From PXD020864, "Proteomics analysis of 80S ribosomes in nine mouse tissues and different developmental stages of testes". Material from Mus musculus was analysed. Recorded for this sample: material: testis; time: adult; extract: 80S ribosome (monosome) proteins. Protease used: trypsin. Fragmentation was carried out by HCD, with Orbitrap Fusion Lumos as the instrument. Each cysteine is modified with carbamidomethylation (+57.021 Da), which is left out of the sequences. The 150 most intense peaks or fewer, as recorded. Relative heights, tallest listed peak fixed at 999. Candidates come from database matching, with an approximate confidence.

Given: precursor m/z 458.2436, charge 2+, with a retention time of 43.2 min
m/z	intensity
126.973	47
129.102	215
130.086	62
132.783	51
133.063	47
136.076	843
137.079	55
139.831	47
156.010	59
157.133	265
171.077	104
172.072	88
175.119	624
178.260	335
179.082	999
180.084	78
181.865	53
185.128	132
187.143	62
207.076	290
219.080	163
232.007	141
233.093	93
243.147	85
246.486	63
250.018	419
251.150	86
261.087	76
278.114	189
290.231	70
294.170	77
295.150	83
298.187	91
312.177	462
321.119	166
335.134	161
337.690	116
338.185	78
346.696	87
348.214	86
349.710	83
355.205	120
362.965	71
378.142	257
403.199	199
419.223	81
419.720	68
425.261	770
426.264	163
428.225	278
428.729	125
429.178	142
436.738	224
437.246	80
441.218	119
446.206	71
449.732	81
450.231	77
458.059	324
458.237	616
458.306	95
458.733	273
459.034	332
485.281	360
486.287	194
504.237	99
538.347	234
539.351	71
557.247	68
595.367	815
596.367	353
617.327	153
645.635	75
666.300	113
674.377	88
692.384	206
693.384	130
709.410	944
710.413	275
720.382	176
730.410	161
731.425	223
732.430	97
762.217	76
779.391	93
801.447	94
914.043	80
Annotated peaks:
  175.119 y1
  312.177 y2
  425.261 y3
  538.347 y4
  595.367 y5
  298.187 y5 2+
  709.410 y6
  355.205 y6 2+
  207.076 b1
  321.119 b2
  378.142 b3
  295.150 y2-NH3
  692.384 y6-NH3
  346.696 y6-NH3 2+
  179.082 a1
  449.732 p-NH3 2+
  172.072 internal NG
  251.150 internal IH
  136.076 imm. Y
  137.079 imm. Y isotope
  180.084 a1 isotope
  426.264 y3 isotope
  450.231 p-NH3 2+ isotope
  539.351 y4 isotope
  596.367 y5 isotope
  693.384 y6-NH3 isotope
  710.413 y6 isotope
Top candidate: (+43.01)-YNGLIHR (0.90)
Chemical formula: C40H62N14O11 | Cleavages seen: 6 of 6 | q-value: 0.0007 | Protein: Large ribosomal subunit protein eL28 (Rpl28, P41105) | Residues: 40-46 | Residues the ladder does not order: none